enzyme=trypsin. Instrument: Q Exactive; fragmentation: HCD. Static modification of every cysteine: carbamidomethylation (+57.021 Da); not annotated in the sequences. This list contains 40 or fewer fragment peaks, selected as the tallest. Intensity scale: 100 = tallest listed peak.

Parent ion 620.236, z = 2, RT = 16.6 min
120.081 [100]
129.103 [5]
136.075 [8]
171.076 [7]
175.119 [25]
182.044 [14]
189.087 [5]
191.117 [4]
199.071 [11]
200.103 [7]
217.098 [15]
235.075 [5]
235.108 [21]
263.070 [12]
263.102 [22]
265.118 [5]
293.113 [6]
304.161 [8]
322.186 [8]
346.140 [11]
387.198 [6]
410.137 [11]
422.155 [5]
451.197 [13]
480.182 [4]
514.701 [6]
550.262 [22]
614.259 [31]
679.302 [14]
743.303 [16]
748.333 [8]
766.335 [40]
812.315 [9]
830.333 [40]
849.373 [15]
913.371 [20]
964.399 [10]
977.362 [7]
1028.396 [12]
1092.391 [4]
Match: FDM[Oxidation]SEYM[Oxidation]ER, 99%
Mods: oxidation on M3 and oxidation on M7 | Calculated monoisotopic mass: 1238.4584 Da | Bond coverage: 8 of 8
Assigned peaks:
120.081  immonium F
136.075  immonium Y
175.119  y1
235.075  int(M[Oxidation]S)
235.108  a2
263.070  int(DM[Oxidation])
263.102  b2
265.118  int(EY-CO)
293.113  int(EY)
304.161  y2
346.140  b3-CH4SO
387.198  y3-CH4SO
410.137  b3
451.197  y3
480.182  y7-H2O++
550.262  y4-CH4SO
614.259  y4
679.302  y5-CH4SO
743.303  y5
766.335  y6-CH4SO
812.315  y6-H2O
830.333  y6
913.371  y7-CH4SO
977.362  y7
1028.396  y8-CH4SO
1092.391  y8